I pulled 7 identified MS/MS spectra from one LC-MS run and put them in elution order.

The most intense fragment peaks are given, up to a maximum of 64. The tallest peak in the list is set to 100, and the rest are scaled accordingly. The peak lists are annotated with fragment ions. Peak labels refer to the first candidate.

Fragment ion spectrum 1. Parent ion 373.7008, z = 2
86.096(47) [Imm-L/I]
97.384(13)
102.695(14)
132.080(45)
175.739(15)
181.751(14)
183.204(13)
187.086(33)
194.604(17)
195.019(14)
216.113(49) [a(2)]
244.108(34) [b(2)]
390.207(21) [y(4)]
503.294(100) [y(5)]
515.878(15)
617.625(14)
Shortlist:
1. GWLGSAR	90%
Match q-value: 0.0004

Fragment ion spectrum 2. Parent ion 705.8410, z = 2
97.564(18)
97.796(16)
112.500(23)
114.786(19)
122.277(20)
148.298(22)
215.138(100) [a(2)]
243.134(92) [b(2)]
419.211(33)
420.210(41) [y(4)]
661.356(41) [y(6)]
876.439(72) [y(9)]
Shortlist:
1. LEEYGSAIQDASK	90%
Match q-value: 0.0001

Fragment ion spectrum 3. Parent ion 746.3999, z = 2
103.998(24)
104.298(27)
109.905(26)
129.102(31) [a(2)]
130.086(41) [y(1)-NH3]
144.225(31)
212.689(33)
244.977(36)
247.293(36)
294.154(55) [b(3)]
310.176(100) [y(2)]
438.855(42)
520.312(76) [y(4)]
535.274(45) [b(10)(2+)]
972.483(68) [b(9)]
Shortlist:
1. VGHALHELDPLYK	90%
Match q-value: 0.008

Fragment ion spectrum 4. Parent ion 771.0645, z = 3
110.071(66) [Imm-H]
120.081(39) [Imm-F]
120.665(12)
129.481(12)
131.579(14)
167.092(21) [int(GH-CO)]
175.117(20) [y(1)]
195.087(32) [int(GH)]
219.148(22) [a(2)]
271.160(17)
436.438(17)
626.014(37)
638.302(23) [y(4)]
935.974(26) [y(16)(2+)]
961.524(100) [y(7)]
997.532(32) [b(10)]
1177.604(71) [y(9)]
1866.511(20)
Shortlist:
1. FVGHGVGPVFHSEPLIYHYR	90%
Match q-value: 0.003

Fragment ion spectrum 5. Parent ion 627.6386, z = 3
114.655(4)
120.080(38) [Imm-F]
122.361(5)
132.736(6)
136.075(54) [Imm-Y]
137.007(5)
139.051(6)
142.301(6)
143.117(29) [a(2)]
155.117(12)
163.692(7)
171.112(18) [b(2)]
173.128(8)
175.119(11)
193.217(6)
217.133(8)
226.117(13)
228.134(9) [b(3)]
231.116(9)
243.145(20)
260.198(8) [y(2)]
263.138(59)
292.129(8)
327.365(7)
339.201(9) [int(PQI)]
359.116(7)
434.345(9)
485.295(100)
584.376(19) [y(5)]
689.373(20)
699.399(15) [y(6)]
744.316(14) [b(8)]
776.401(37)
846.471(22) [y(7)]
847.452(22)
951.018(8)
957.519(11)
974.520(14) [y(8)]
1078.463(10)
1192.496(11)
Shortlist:
1. AVGEDGNTYQFDVPQIK	99%
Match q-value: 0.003

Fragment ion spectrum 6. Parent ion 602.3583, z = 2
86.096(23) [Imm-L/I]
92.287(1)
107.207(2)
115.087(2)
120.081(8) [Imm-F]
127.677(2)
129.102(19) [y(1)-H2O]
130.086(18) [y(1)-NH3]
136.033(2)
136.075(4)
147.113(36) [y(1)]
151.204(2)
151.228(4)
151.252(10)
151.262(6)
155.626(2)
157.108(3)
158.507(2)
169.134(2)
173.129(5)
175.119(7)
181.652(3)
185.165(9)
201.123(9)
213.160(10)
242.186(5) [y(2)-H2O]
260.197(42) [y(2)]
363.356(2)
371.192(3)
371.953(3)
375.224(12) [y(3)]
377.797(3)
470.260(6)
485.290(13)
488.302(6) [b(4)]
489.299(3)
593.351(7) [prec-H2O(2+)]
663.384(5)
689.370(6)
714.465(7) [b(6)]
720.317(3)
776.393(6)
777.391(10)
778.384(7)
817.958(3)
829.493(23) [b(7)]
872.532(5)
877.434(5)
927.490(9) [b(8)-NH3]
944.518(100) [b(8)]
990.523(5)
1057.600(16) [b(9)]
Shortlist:
1. RFALLLDDLK	98%
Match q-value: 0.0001
Species: Arabidopsis thaliana

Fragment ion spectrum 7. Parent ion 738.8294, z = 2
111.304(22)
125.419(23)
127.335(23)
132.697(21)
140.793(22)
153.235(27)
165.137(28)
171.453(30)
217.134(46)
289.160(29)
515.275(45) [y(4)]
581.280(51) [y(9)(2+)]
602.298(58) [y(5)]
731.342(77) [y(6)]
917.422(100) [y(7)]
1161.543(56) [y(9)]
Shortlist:
1. EGEPFWESPWGR	90%
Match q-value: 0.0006

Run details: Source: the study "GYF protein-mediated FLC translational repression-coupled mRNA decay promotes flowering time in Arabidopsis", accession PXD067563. The sample was sourced from Arabidopsis thaliana. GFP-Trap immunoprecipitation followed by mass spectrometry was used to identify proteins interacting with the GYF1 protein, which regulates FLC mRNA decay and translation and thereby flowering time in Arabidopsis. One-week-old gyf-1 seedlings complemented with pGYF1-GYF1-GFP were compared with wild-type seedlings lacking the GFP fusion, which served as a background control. Proteins were subjected to digestion with trypsin. Instrument used: Orbitrap Eclipse. Fragmentation used: HCD.